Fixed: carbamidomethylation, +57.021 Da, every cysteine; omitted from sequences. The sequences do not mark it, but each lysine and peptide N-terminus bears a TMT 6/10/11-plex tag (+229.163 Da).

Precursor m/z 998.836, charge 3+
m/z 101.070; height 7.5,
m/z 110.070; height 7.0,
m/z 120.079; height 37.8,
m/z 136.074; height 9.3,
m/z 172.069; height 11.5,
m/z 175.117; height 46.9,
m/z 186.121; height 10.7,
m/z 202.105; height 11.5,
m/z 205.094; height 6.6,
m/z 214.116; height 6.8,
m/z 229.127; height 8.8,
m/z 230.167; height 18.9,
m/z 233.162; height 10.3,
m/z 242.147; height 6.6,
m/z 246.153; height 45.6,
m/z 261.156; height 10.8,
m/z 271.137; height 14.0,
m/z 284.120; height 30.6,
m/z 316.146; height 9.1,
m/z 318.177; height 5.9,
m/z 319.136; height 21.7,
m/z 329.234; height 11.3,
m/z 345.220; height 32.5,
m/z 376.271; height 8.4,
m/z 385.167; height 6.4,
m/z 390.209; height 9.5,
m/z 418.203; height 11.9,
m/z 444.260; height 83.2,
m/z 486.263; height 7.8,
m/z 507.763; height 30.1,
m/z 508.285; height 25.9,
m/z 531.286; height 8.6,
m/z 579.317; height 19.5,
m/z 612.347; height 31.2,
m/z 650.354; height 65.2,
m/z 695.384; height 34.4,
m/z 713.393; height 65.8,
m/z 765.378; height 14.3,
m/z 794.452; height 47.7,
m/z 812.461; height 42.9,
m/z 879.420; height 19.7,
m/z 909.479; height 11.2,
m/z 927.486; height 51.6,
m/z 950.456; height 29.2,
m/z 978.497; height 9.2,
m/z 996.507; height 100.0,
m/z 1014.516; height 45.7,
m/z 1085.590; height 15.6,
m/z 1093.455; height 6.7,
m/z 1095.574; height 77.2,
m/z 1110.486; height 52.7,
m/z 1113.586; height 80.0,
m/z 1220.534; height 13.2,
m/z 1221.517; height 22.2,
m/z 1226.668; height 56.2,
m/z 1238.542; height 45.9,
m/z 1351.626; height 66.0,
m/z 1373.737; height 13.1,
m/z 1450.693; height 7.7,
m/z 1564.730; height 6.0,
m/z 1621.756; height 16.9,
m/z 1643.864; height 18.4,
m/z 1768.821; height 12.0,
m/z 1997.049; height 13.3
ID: VDPATVDSVIFGNVLQCANDAAYVAR, probability 0.99
Modified residues: only the fixed ones; Chemical formula: C128[13C]4H209N34[15N]O42S; Matched intensity: 94%; Backbone bonds with an ion: 24 of 25
Peaks accounted for:
m/z 101.070; height 7.5; annotation immonium Q,
m/z 110.070; height 7.0; annotation unassigned,
m/z 120.079; height 37.8; annotation immonium F,
m/z 136.074; height 9.3; annotation immonium Y,
m/z 172.069; height 11.5; annotation internal-GN,
m/z 175.117; height 46.9; annotation y1,
m/z 186.121; height 10.7; annotation internal-NV-28,
m/z 202.105; height 11.5; annotation unassigned,
m/z 205.094; height 6.6; annotation internal-FG,
m/z 214.116; height 6.8; annotation internal-NV,
m/z 229.127; height 8.8; annotation y2-17,
m/z 230.167; height 18.9; annotation intact tag,
m/z 233.162; height 10.3; annotation internal-IF-28,
m/z 242.147; height 6.6; annotation internal-LQ,
m/z 246.153; height 45.6; annotation y2,
m/z 261.156; height 10.8; annotation internal-IF,
m/z 271.137; height 14.0; annotation internal-GNV,
m/z 284.120; height 30.6; annotation internal-DPA,
m/z 316.146; height 9.1; annotation internal-TVD,
m/z 318.177; height 5.9; annotation internal-IFG,
m/z 319.136; height 21.7; annotation internal-FGN,
m/z 329.234; height 11.3; annotation b1,
m/z 345.220; height 32.5; annotation y3,
m/z 376.271; height 8.4; annotation unassigned,
m/z 385.167; height 6.4; annotation internal-DPAT,
m/z 390.209; height 9.5; annotation unassigned,
m/z 418.203; height 11.9; annotation internal-FGNV,
m/z 444.260; height 83.2; annotation b2,
m/z 486.263; height 7.8; annotation unassigned,
m/z 507.763; height 30.1; annotation unassigned,
m/z 508.285; height 25.9; annotation y4,
m/z 531.286; height 8.6; annotation unassigned,
m/z 579.317; height 19.5; annotation y5,
m/z 612.347; height 31.2; annotation b4,
m/z 650.354; height 65.2; annotation y6,
m/z 695.384; height 34.4; annotation b5-18,
m/z 713.393; height 65.8; annotation b5,
m/z 765.378; height 14.3; annotation y7,
m/z 794.452; height 47.7; annotation b6-18,
m/z 812.461; height 42.9; annotation b6,
m/z 879.420; height 19.7; annotation y8,
m/z 909.479; height 11.2; annotation b7-18,
m/z 927.486; height 51.6; annotation b7,
m/z 950.456; height 29.2; annotation y9,
m/z 978.497; height 9.2; annotation unassigned,
m/z 996.507; height 100.0; annotation b8-18,
m/z 1014.516; height 45.7; annotation b8,
m/z 1085.590; height 15.6; annotation a9,
m/z 1093.455; height 6.7; annotation y10-17,
m/z 1095.574; height 77.2; annotation b9-18,
m/z 1110.486; height 52.7; annotation y10,
m/z 1113.586; height 80.0; annotation b9,
m/z 1220.534; height 13.2; annotation y11-18,
m/z 1221.517; height 22.2; annotation y11-17,
m/z 1226.668; height 56.2; annotation b10,
m/z 1238.542; height 45.9; annotation y11,
m/z 1351.626; height 66.0; annotation y12,
m/z 1373.737; height 13.1; annotation b11,
m/z 1450.693; height 7.7; annotation y13,
m/z 1564.730; height 6.0; annotation y14,
m/z 1621.756; height 16.9; annotation y15,
m/z 1643.864; height 18.4; annotation b14,
m/z 1768.821; height 12.0; annotation y16,
m/z 1997.049; height 13.3; annotation unassigned

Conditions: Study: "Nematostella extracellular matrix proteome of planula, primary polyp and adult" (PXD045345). organism=Nematostella vectensis. The sample: material: decellularized mesoglea (extracellular matrix). Peptides were produced with trypsin as the protease. Mass spectrometer: Q Exactive.